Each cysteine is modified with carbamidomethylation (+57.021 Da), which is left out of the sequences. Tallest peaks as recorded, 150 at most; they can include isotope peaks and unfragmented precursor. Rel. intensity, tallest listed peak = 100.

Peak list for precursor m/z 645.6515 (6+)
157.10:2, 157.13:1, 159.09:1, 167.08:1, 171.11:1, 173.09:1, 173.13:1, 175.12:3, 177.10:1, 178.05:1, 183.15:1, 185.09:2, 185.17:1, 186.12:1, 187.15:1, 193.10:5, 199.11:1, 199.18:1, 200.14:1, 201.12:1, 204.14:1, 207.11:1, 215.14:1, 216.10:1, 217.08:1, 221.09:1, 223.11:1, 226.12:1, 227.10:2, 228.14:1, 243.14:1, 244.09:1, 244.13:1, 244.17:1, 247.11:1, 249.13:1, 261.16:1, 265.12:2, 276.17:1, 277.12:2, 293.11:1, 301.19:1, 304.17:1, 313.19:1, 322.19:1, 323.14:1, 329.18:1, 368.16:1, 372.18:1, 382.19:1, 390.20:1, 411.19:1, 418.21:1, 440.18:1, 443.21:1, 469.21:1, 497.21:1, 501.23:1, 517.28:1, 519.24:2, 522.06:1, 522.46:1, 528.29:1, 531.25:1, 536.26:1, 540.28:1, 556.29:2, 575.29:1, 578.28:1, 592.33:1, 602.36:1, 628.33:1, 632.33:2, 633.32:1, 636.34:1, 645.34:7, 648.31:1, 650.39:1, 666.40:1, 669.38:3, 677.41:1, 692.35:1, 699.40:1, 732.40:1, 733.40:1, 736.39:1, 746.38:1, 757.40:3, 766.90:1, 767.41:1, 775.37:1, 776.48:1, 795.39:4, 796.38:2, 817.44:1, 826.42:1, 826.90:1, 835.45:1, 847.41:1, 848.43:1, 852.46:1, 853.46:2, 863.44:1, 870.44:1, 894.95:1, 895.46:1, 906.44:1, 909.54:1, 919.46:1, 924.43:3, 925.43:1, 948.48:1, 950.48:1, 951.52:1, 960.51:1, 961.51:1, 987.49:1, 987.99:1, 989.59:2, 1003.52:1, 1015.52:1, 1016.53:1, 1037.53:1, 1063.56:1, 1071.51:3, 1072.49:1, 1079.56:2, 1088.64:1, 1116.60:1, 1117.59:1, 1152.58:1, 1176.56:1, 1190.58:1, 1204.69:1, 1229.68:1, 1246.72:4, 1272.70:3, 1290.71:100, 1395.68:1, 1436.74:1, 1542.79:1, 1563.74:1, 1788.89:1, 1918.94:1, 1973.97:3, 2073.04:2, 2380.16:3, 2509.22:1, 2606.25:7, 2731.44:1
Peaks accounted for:
mz,ion
175.12,y1+
200.14,y3-NH3++
207.11,a2+
443.21,b4+
528.29,a5+
540.28,b10++
556.29,b5+
632.33,b12++
666.40,y5+
669.38,b6+
826.42,y15++
835.45,b8-H2O+
852.46,y7+
853.46,b8+
894.95,y16++
895.46,y16++ isotope
906.44,b27+++
948.48,b18++
987.49,y18++
1015.52,y8+
1079.56,b10+
1152.58,y9+
1190.58,y22++
1395.68,y26++
1436.74,y13+
1788.89,y16+
1973.97,y18+
2073.04,y19+
2380.16,y22+
2509.22,y23+
2606.25,y24+
Putative peptide: SFAHLLPSPEPSPEGSYVGQHSQGLGGHYADSYLKR
Reliability: 0.90
Formula: C173H254N48O54
Error: +1.2 ppm
Bond coverage: 18 of 35
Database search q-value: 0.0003
Protein match: Isoform 2 of Ribonucleoprotein PTB-binding 1 (RAVER1, Q8IY67-2)
Position in protein: 700-735
Measured neutral mass: 3867.865 Da
Stretches of unproven order: S1-H4, P7-S8, P9-E10, P11-S12, G15-Y17, G19-Q20, S22-Q23, G24-G27, A30-D31, S32-K35

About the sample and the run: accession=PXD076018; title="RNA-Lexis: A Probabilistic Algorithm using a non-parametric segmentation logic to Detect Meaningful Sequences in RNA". Sample: Homo sapiens. Proteins were cut into peptides with trypsin. Spectra from Orbitrap Exploris 480. Fragment peaks have been charge-reduced to 1+ wherever their charge could be determined.